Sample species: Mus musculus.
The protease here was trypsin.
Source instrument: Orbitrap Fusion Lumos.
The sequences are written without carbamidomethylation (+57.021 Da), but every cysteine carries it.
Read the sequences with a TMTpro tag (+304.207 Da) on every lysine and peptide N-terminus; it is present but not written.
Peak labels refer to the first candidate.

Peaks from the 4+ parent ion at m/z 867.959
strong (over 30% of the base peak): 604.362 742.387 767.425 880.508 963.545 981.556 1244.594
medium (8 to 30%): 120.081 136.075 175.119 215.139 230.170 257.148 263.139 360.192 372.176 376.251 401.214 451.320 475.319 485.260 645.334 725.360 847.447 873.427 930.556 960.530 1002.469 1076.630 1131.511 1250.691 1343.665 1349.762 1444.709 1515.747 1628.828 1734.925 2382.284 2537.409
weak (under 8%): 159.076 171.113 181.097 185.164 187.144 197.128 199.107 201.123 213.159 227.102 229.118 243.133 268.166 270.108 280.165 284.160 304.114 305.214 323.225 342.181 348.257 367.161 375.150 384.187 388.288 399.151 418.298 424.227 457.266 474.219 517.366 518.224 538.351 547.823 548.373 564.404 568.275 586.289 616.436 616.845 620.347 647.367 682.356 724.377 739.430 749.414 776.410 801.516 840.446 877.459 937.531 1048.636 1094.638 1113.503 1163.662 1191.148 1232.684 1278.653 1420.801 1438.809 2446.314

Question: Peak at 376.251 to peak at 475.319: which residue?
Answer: The distance between the peaks is 99.068, which fits the residue mass of valine (V), 99.068.

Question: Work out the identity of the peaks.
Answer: {"y1": 175.12, "y3": 401.21, "y5": 645.33, "y6": 742.39, "y7": 873.43, "y8": 1002.47, "y9": 1131.51, "y10": 1244.59, "y11": 1343.67, "y12": 1444.71, "y13": 1515.75, "y14": 1628.83, "b1": 376.25, "b2": 475.32, "b3": 604.36, "b4": 767.43, "b5": 880.51, "b6": 981.56, "b7": 1094.64, "b11": 1438.81, "y3-NH3": 384.19, "y6-H2O": 724.38, "y6-NH3": 725.36, "y9-H2O": 1113.50, "b4-H2O": 749.41, "b6-H2O": 963.55, "b7-H2O": 1076.63, "b8-H2O": 1163.66, "b9-H2O": 1250.69, "b10-H2O": 1349.76, "b11-H2O": 1420.80, "a1": 348.26, "a4": 739.43, "int. AS": 159.08, "int. VA": 171.11, "int. VL-CO": 185.16, "int. LT-CO": 187.14, "int. LT-H2O": 197.13, "int. PE-CO": 199.11, "int. LS": 201.12, "int. VL": 213.16, "int. LT": 215.14, "int. PE": 227.10, "int. VE": 229.12, "int. LE": 243.13, "int. STD": 304.11, "int. PPF": 342.18, "int. LEE": 372.18, "int. ASTD": 375.15, "int. PPFPE": 568.28, "imm. F": 120.08, "imm. Y": 136.08, "intact tag": 305.21}

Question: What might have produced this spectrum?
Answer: AVEYLTLSSVASTDVLATVLEEMPPFPER
Confidence: confident

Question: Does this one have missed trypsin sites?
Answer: Missed sites: 0.

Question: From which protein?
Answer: AP-2 complex subunit alpha-1 (Ap2a1, P17426), residues 580 to 608.